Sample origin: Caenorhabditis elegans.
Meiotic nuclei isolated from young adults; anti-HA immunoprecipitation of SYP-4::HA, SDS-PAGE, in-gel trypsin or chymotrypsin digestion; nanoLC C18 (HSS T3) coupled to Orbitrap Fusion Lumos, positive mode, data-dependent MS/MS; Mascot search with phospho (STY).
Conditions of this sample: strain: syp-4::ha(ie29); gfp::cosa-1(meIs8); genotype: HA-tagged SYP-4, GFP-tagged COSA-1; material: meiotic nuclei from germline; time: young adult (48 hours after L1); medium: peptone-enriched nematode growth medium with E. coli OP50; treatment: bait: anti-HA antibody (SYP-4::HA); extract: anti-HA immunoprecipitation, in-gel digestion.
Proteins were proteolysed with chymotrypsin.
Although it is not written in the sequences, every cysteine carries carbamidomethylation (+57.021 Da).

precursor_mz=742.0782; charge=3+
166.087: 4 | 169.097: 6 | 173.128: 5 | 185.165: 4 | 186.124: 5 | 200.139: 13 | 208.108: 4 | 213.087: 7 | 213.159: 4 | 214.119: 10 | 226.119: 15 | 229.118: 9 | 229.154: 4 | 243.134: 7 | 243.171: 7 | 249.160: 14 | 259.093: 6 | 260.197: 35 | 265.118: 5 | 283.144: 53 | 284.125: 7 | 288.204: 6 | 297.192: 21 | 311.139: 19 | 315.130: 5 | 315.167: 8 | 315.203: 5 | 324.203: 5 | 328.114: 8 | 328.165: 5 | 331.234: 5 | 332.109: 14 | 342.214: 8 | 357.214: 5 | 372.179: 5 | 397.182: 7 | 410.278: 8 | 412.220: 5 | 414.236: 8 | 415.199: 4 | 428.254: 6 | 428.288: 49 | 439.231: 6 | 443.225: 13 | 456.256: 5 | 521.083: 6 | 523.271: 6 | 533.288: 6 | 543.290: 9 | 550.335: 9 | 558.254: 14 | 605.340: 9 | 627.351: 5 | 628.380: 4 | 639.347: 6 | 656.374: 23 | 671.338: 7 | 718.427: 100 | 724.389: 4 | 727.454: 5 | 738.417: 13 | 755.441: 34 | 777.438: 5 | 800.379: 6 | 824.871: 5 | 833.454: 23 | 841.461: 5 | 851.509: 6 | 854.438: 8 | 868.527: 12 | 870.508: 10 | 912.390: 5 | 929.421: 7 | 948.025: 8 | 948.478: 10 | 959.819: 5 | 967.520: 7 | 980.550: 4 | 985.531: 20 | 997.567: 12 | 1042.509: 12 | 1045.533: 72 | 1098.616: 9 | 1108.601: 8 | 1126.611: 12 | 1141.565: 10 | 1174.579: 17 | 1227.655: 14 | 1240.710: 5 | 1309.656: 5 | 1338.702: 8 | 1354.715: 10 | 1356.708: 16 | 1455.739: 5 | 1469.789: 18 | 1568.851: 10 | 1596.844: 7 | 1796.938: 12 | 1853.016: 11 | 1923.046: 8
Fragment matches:
y2 260.197
y3 331.234
y4 428.288
y8 870.508
y9 985.531
y10 1098.616
y11 1227.655
y12 1356.708
y13 1469.789
y14 1568.851
b3 342.214
b4 456.256
b5 543.290
b6 656.374
b7 755.441
b8 868.527
b9 997.567
b10 1126.611
b12 1354.715
b14++ 777.438
b15++ 841.461
b16 1796.938
y2-NH3 243.171
y4-H2O 410.278
y9-H2O 967.520
y12-H2O 1338.702
b2-NH3 226.119
b3-H2O 324.203
b4-NH3 439.231
b6-NH3 639.347
b7-NH3 738.417
b8-NH3 851.509
b9-NH3 980.550
b10-H2O 1108.601
a6 628.380
int. DPA 284.125
int. PAK 297.192
int. AQD 315.130
int. NSI 315.167
int. NVN 328.165
int. IDK 357.214
int. LEE 372.179
int. DPAK 412.220
int. VNSI 414.236
int. DKAQ 443.225
Putative peptide: KNVNSIVLEEIDKAQDPAKL
P(correct): 99%
Modified residues: none
Elemental formula: C97H166N26O33
Share of listed intensity explained: 45%
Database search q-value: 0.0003
Protein's organism: Caenorhabditis elegans
Precursor neutral mass: 2223.213 Da